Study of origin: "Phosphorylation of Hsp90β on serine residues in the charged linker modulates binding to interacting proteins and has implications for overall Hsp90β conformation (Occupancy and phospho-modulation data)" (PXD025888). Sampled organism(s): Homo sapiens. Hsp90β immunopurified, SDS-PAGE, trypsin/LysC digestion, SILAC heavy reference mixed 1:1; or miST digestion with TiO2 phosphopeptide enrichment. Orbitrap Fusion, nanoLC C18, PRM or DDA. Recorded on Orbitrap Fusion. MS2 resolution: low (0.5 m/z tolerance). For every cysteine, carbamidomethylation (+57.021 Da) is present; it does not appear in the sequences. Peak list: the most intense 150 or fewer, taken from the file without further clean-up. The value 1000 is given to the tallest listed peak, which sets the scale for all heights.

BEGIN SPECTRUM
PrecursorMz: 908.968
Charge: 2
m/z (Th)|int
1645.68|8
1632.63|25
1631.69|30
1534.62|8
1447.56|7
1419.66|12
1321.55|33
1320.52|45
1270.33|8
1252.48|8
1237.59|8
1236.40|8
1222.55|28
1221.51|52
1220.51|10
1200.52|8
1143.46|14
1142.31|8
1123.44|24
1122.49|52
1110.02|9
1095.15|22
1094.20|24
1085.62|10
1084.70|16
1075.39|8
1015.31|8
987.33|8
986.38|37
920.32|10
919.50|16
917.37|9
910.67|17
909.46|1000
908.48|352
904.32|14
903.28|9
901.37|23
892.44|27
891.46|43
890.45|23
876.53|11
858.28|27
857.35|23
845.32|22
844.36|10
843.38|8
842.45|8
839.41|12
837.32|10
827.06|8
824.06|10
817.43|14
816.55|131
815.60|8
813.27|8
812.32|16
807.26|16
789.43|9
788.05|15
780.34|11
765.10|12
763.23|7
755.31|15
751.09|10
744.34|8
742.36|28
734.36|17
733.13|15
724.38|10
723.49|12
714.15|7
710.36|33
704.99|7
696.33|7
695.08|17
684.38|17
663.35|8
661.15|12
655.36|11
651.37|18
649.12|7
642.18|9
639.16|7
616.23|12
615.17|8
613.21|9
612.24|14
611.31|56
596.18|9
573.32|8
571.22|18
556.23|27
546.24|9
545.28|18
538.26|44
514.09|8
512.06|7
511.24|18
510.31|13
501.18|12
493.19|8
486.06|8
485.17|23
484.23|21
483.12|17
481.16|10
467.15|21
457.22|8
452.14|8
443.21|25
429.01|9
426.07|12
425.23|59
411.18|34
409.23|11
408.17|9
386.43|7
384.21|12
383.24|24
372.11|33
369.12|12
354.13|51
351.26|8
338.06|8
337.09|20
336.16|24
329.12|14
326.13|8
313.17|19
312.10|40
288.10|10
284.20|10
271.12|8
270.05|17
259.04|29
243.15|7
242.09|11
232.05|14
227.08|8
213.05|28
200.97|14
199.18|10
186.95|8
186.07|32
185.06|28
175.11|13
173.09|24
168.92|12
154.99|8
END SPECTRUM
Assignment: GQPDVVVK(+8.01)EDEEYK(+8.01)R(+10.01)
Match confidence: very high
Alternatives: none
Chemical formula: C59[13C]18H123N13[15N]8O28
Explained intensity: 19%
Bond coverage: 10 of 14
Order taken from the database: G1-Q2, P3-D4, Y13-K14
Fragment ions: 185.06 (y1 +R(+10.01)), 484.23 (y3 +YK(+8.01)), 742.36 (y5 +EE), 857.35 (y6 +D), 986.38 (y7 +E), 1122.49 (y8 +K(+8.01)), 1221.51 (y9 +V), 611.31 (y9^2), 1320.52 (y10 +V), 1419.66 (y11 +V), 710.36 (y11^2), 1631.69 (y13 +PD), 816.55 (y13^2), 186.07 (b2 +GQ), 1075.39 (b10), 538.26 (b10^2), 168.92 (b2-NH3), 987.33 (y7+i), 1123.44 (y8+i), 1222.55 (y9+i), 1321.55 (y10+i)